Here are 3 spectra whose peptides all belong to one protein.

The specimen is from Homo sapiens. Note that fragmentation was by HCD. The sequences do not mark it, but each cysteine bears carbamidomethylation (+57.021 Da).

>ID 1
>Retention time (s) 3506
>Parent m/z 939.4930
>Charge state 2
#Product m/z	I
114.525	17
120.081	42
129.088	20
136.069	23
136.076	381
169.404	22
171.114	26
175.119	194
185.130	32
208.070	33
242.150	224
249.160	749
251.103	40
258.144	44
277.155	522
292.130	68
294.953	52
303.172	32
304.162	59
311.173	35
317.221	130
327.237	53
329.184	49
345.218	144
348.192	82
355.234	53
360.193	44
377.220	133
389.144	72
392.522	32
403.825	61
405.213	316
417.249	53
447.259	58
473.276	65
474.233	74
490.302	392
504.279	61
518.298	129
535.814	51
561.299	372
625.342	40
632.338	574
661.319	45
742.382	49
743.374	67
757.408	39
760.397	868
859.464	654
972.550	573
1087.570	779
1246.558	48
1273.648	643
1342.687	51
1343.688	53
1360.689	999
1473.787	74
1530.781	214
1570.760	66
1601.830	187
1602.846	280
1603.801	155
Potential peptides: {"YLAGLSWDLVQAGSIER": 0.99}
Peak annotations: y1 = 175.119 | y2 = 304.162 | y3 = 417.249 | y4 = 504.279 | y5 = 561.299 | y6 = 632.338 | y7 = 760.397 | y8 = 859.464 | y9 = 972.550 | y10 = 1087.570 | y11 = 1273.648 | y12 = 1360.689 | y14 = 1530.781 | y15 = 1601.830 | b2 = 277.155 | b3 = 348.192 | b4 = 405.213 | b5 = 518.298 | y7-H2O = 742.382 | y7-NH3 = 743.374 | y12-H2O = 1342.687 | a2 = 249.160 | a4 = 377.220 | a5 = 490.302 | internal GL = 171.114 | internal LA = 185.130 | internal LAG = 242.150 | internal GLS = 258.144 | internal AGLS = 329.184 | internal LAGL = 355.234 | internal SWD = 389.144 | imm Y = 136.076 | y12-H2O iso1 = 1343.688 | y15 iso1 = 1602.846

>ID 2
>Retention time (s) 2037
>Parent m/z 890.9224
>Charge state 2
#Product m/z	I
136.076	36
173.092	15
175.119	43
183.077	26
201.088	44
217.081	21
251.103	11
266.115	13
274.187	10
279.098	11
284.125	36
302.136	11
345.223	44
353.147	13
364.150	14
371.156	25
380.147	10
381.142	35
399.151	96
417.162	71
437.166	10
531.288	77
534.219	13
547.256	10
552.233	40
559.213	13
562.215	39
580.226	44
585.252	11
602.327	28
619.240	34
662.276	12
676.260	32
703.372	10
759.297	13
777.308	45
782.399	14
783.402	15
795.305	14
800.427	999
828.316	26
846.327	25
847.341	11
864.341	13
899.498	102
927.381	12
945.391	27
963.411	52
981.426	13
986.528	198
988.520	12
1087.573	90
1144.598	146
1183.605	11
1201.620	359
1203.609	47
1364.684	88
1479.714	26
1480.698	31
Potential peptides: {"EATDYGGTSVPTAGEAVR": 0.99}
Peak annotations: y1 = 175.119 | y2 = 274.187 | y3 = 345.223 | y5 = 531.288 | y6 = 602.327 | y7 = 703.372 | y8 = 800.427 | y9 = 899.498 | y10 = 986.528 | y11 = 1087.573 | y12 = 1144.598 | y13 = 1201.620 | y14 = 1364.684 | y15 = 1479.714 | b2 = 201.088 | b3 = 302.136 | b4 = 417.162 | b5 = 580.226 | b10 = 981.426 | y8-NH3 = 783.402 | y13-H2O = 1183.605 | b2-H2O = 183.077 | b3-H2O = 284.125 | b4-H2O = 399.151 | b5-H2O = 562.215 | b6-H2O = 619.240 | b7-H2O = 676.260 | b8-H2O = 777.308 | b9-H2O = 864.341 | b10-H2O = 963.411 | a2 = 173.092 | a5 = 552.233 | internal TD = 217.081 | internal DY-CO = 251.103 | internal DY = 279.098 | internal TDY = 380.147 | internal TDYG = 437.166 | imm Y = 136.076

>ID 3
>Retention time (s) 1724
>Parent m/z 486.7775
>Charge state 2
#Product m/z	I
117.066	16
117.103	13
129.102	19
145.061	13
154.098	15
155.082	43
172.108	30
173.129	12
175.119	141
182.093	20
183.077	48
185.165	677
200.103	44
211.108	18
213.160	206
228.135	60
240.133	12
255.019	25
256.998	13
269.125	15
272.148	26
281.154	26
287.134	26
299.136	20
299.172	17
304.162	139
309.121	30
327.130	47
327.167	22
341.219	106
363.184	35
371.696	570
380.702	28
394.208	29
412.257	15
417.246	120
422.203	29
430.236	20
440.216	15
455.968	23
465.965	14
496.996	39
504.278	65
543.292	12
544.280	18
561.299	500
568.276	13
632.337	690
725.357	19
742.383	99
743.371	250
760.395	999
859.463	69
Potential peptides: {"LVQAGSIER": 0.99}
Peak annotations: y1 = 175.119 | y2 = 304.162 | y3 = 417.246 | y4 = 504.278 | y5 = 561.299 | y5^2 = 281.154 | y6 = 632.337 | y7 = 760.395 | y7^2 = 380.702 | y8 = 859.463 | y8^2 = 430.236 | b2 = 213.160 | b3 = 341.219 | b4 = 412.257 | y2-NH3 = 287.134 | y5-H2O = 543.292 | y5-H2O^2 = 272.148 | y7-H2O = 742.383 | y7-NH3 = 743.371 | y7-H2O^2 = 371.696 | a2 = 185.165 | internal GS-CO = 117.066 | internal GS = 145.061 | internal QA-CO = 172.108 | internal QA = 200.103 | internal VQ = 228.135 | internal VQA = 299.172

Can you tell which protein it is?
Tigger transposable element-derived protein 5 (TIGD5, Q53EQ6).

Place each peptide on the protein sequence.
YLAGLSWDLVQAGSIER (459-475), LVQAGSIER (467-475), EATDYGGTSVPTAGEAVR (576-593).

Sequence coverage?
Of the 642 residues in the protein, the peptides cover 35, or 5%.